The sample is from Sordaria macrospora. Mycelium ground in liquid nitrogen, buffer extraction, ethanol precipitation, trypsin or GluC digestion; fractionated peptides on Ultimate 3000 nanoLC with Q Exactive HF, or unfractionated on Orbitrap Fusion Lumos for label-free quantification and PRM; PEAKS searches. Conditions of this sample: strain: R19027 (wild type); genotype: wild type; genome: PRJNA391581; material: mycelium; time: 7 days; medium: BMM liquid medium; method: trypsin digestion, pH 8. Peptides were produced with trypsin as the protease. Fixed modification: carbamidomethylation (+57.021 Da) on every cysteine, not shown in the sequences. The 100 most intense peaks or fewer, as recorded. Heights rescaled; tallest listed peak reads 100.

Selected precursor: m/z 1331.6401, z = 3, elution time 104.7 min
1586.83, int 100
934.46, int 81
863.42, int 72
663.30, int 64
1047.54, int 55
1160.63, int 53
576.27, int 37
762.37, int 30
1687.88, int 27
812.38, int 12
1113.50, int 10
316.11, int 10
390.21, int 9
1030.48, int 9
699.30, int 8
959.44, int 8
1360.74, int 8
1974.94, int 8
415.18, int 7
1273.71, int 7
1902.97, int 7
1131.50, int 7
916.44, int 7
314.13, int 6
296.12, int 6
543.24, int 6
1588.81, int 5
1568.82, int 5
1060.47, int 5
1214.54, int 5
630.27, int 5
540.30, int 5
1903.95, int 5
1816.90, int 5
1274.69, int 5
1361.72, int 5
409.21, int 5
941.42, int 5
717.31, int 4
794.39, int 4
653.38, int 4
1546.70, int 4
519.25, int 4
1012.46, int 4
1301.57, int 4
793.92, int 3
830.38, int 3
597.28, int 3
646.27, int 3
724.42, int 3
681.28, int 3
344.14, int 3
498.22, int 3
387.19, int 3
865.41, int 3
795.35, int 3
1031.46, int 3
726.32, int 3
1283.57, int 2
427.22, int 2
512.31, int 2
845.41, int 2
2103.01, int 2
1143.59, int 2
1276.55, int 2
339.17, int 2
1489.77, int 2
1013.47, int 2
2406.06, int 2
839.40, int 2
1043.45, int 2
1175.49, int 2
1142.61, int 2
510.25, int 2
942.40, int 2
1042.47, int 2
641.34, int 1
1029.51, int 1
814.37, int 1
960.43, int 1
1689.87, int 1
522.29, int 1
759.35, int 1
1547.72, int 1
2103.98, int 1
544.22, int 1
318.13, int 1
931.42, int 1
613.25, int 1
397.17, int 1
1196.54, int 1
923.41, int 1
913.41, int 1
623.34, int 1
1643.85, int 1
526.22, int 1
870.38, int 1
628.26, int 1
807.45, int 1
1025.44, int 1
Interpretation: ADEVQSSIEATTSNIDDLEASETPESILLATVSGEQSR - 99%
Modifications: none; Molecular formula: C164H270N44O71; Calculated mass: 3991.8870 Da; Matched intensity: 87%; Cleavages seen: 26 of 37; Protein: Eukaryotic translation initiation factor 3 subunit A (TIF32, A0A8S8ZVP5); Location: 128-165
Peak identities: 296.12 (int(PES-H2O)), 314.13 (int(PES)), 316.11 (b3), 318.13 (int(SET)), 344.14 (int(DEV)), 387.19 (a4), 390.21 (y3), 397.17 (b4-H2O), 415.18 (b4), 427.22 (int(PESI)), 519.25 (y4), 526.22 (b5-NH3), 540.30 (int(PESIL)), 543.24 (b5), 576.27 (y5), 613.25 (b6-NH3), 630.27 (b6), 646.27 (y6-NH3), 653.38 (int(PESILL)), 663.30 (y6), 699.30 (b7-H2O), 717.31 (b7), 762.37 (y7), 793.92 (y15^2), 812.38 (b8-H2O), 830.38 (b8), 845.41 (y8-H2O), 863.42 (y8), 916.44 (y9-H2O), 934.46 (y9), 941.42 (b9-H2O), 942.40 (b9-NH3), 959.44 (b9), 1012.46 (b10-H2O), 1030.48 (b10), 1047.54 (y10), 1113.50 (b11-H2O), 1131.50 (b11), 1142.61 (y11-H2O), 1143.59 (y11-NH3), 1160.63 (y11), 1214.54 (b12-H2O), 1273.71 (y12), 1301.57 (b13-H2O), 1360.74 (y13), 1489.77 (y14), 1546.70 (b15), 1568.82 (y15-H2O), 1586.83 (y15), 1687.88 (y16), 1816.90 (y17), 1903.95 (y18)